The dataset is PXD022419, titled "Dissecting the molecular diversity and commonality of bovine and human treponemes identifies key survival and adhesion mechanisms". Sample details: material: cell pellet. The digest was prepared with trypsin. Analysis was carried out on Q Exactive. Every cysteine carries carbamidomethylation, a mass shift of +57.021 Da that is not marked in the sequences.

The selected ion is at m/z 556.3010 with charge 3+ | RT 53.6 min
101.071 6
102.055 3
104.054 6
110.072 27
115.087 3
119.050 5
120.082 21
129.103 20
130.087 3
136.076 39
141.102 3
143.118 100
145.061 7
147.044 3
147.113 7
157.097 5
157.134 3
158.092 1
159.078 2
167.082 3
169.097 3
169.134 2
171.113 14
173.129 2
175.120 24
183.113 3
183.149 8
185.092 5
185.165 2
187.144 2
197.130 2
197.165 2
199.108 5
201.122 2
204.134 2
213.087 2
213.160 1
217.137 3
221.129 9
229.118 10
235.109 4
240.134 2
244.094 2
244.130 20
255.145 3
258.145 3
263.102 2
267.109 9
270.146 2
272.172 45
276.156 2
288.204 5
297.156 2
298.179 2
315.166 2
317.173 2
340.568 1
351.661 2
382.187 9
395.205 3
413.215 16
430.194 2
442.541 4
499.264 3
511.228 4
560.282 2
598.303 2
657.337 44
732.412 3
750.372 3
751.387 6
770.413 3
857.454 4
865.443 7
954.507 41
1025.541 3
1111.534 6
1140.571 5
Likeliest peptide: GISGVIDAPSLPFHEK
ID confidence: high
PTMs: none
Formula: C76H119N19O23
Error: +5.1 ppm
Intensity explained: 64%
Backbone bonds with an ion: 12 of 15
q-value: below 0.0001
Order not fixed by the main ion series: G1-I2, V5-I6, S10-L11
Fragment annotation: 147.113 [y1]; 276.156 [y2]; 413.215 [y3]; 560.282 [y4]; 657.337 [y5]; 857.454 [y7]; 954.507 [y8]; 1025.541 [y9]; 1140.571 [y10]; 171.113 [b2]; 258.145 [b3]; 315.166 [b4]; 129.103 [y1-18]; 130.087 [y1-17]; 395.205 [y3-18]; 240.134 [b3-18]; 297.156 [b4-18]; 143.118 [a2]; 141.102 [int(AP-28)]; 145.061 [int(SG)]; 157.097 [int(GV)]; 167.082 [int(PS-18)]; 169.097 [int(AP)]; 173.129 [int(IS-28)]; 183.113 [int(IS-18)]; 185.092 [int(PS)]; 185.165 [int(VI-28)]; 201.122 [int(IS)]; 213.160 [int(VI)]; 229.118 [int(ID)]; 244.130 [int(SGV)]; 267.109 [int(HE)]; 298.179 [int(PSL)]; 382.187 [int(PFH)]; 511.228 [int(PFHE)]; 102.055 [immonium E]; 110.072 [immonium H]; 120.082 [immonium F]